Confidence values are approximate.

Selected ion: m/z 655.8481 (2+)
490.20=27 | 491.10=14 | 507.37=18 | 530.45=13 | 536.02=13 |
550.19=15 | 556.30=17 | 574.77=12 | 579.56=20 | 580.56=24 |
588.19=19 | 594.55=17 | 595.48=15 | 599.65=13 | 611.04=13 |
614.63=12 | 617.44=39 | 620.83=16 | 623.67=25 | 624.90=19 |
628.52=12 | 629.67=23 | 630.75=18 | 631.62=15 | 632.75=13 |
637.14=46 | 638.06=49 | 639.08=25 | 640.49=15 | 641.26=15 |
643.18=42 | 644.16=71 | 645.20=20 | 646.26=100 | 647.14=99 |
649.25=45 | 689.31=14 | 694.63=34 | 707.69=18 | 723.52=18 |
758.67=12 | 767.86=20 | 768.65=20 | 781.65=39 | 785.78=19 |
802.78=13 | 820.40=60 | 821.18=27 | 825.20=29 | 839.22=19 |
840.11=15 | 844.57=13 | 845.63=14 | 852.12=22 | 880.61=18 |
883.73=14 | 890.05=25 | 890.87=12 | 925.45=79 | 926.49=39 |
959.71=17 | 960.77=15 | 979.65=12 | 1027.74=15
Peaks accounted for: y5 (580.56); y7 (694.63); y8 (781.65); y9 (880.61); y10 (1027.74); b5 (530.45); b6 (617.44); b6-H2O or y12(2+) (599.65)
Putative IDs:
1) LAVFVSGGGSNFR (95%)
Mods: none
Elemental formula: C59H91N17O17
Precursor error: +2.9 ppm
Explained intensity: 12%
Backbone bonds with an ion: 5 of 12
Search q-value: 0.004
From protein: phosphoribosylglycinamide formyltransferase 1 (SELMODRAFT_67310, D8R2R3)
Position in protein: 5-17
Taxon: Selaginella moellendorffii
Precursor neutral mass: 1309.682 Da
Residues the ladder does not order: L1-V3, G9-R13

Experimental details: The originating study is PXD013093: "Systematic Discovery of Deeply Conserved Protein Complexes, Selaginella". Material from Selaginella moellendorffii was analysed. Sample conditions: run type: fraction series; material: green tissue; extract: native protein extract, size exclusion chromatography; fraction: SEC fraction 30. The digestion used trypsin. Instrument: Orbitrap Fusion Lumos. Fragment masses are of low resolution, good to about 0.5 m/z.